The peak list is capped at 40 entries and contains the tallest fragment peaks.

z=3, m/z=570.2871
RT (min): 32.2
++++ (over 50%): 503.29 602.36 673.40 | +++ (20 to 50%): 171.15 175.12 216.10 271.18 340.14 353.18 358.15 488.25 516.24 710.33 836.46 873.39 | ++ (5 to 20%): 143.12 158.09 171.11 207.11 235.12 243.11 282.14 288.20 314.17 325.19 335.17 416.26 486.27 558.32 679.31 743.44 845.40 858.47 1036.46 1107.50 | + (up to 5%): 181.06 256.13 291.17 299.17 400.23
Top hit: GYHPPSAYYAVSQLR
Match confidence: very high, 99%
PTMs: none
Precursor error: +1.5 ppm
Intensity explained: 82%
Backbone bonds with an ion: 9 of 14
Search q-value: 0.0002
Taxon: Homo sapiens
Neutral mass: 1707.839 Da
Peaks accounted for:
y1 +R: 175.12
y2 +L: 288.20
y3 +Q: 416.26
y4 +S: 503.29
y5 +V: 602.36
y6 +A: 673.40
y7 +Y: 836.46
b3 +GYH: 358.15
b7: 710.33
b8 +Y: 873.39
b9 +Y: 1036.46
y1-17: 158.09
y2-17: 271.18
y4-17: 486.27
b3-18: 340.14
a8: 845.40
AV-28 internal: 143.12
AV internal: 171.11
SQ internal: 216.10
HP internal: 235.12
PSA internal: 256.13
PPS internal: 282.14
PPSA internal: 353.18
PPSAY internal: 516.24
PPSAYY internal: 679.31

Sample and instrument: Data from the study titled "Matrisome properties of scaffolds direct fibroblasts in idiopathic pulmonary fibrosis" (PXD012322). Sample from Homo sapiens. The study compares decellularized lung scaffolds from healthy donors and idiopathic pulmonary fibrosis (IPF) patients for biomechanics and matrisome composition. Healthy primary lung fibroblasts were repopulated onto both scaffold types in heavy SILAC medium and followed for up to 9 days, so newly made (heavy) proteins could be told apart from preexisting scaffold (light) proteins. Recorded for this sample: clinical group: healthy. Proteins were subjected to digestion with trypsin. How were the spectra acquired? On Q Exactive, using HCD.